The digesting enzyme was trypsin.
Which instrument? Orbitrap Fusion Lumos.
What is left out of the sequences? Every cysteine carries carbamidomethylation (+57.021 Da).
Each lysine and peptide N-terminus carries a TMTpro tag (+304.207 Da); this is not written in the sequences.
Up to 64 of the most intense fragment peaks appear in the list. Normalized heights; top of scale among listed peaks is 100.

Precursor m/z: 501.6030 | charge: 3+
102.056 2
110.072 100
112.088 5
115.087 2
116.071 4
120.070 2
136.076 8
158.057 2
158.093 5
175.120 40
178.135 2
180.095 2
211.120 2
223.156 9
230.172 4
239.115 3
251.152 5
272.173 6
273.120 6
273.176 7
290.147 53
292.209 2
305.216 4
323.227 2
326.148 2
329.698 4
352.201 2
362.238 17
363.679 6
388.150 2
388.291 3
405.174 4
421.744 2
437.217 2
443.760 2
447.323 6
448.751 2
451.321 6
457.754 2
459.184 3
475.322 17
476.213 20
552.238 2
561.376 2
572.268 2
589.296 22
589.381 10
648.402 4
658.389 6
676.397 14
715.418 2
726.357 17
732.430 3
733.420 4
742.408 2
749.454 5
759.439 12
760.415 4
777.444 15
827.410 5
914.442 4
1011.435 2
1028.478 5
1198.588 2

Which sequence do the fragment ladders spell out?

The precursor ion at m/z 501.6030 carries charge 3+, so its neutral mass is 1501.787 Da.

Reading from the C-terminal end, the y series starts at water plus a proton (19.018):
y1 175.120: +156.102 = R
y2 290.147: +115.027 = D
y3 405.174: +115.027 = D
y4 476.213: +71.039 = A
y5 589.296: +113.083 = L/I
y6 726.357: +137.061 = H
y7 827.410: +101.053 = T
y8 914.442: +87.032 = S
y9 1028.478: +114.036 = N
Last y ion to whole peptide (MH+): 474.32 = a mass that would fit A + V, or G + L/I, after taking off the terminal +304.21

b ladder, starting at 1.007 for a proton, read from the N-terminus:
b1 362.238: +361.231 = G with the terminal +304.21
b2 475.322: +113.084 = L/I
b4 676.397: +201.075 = a mass that would fit N + S
b5 777.444: +101.047 = T

The matched peptide is GLNSTHIADDR, calculated mass 1501.781 Da. The ladders do not distinguish L from I.

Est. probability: 0.99
Interpreted peaks:
110.072 immonium H
112.088 immonium R-17
158.093 y1-17
175.120 y1
211.120 int(TH-28)
223.156 int(HI-28)
239.115 int(TH)
251.152 int(HI)
273.120 y2-17
290.147 y2
305.216 cleaved tag
326.148 int(STH)
352.201 int(THI)
362.238 b1
363.679 y6^2
388.150 y3-17
405.174 y3
437.217 int(HIAD)
447.323 a2
448.751 b6-18^2
457.754 b6^2
459.184 y4-17
475.322 b2
476.213 y4
561.376 a3
572.268 y5-17
589.296 y5
648.402 a4
658.389 b4-18
676.397 b4
726.357 y6
749.454 a5
759.439 b5-18
760.415 b5-17
777.444 b5
827.410 y7
914.442 y8
1028.478 y9